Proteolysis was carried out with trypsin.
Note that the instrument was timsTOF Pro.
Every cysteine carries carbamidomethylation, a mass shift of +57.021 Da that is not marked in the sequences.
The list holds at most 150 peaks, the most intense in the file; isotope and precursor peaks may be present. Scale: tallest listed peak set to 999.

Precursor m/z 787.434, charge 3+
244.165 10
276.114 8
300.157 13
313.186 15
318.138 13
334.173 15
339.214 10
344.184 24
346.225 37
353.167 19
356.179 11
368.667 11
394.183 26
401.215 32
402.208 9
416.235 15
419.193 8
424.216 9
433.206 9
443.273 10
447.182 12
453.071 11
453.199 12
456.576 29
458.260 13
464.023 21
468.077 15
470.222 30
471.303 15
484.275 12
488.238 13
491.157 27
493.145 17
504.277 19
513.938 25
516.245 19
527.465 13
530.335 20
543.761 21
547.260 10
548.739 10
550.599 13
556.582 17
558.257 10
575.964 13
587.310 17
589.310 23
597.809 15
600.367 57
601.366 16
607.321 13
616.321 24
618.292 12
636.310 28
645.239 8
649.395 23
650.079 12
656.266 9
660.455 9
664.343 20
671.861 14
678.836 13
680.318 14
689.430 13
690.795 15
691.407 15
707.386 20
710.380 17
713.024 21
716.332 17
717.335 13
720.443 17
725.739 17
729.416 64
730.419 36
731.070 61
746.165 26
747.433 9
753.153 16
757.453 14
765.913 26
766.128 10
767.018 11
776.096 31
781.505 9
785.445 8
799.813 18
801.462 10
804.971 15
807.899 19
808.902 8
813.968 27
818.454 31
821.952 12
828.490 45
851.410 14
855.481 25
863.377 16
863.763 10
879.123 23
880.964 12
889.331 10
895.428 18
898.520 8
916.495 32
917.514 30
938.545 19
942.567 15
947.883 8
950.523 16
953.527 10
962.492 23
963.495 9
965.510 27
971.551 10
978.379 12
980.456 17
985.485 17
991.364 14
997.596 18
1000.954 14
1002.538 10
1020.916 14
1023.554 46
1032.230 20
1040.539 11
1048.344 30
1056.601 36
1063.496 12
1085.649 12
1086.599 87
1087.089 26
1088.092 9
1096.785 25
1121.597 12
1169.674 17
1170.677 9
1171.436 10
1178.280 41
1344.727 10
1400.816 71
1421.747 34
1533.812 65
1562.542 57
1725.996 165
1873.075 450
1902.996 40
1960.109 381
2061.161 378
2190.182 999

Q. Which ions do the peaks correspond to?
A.
244.165 y2 +PK
600.367 y6
729.416 y7 +E
828.490 y8 +V
1056.601 y10 +DI
1169.674 y11 +L
649.395 y12++ +K
813.968 y15++ +DIT
1725.996 y16 +V
1873.075 y17 +F
1960.109 y18 +S
2061.161 y19 +T
2190.182 y20 +E
300.157 b3 +GIE
488.238 b5 +TS
962.492 b9
710.380 b13++
880.964 b16++ +IVE
916.495 b17++ +A
1902.996 b18 +A
691.407 y13-NH3++
804.971 y15-H2O++
971.551 y18-H2O++
1086.599 y20-H2O++
470.222 b5-H2O
587.310 b11-H2O++
344.184 internal-IET
458.260 internal-DITK
601.366 y6 isotope
730.419 y7 isotope
963.495 b9 isotope
1170.677 y11 isotope

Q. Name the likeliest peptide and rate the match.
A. GIETSFVDITKLDIVEAAITPK
Certainty: almost certain

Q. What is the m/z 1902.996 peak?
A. The ion at m/z 1902.996 is b18, corresponding to the first 18 residues (GIETSFVDITKLDIVEAA), charge 1+.

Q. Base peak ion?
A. m/z 2190.182 is y20: the last 20 residues (ETSFVDITKLDIVEAAITPK), charge 1+.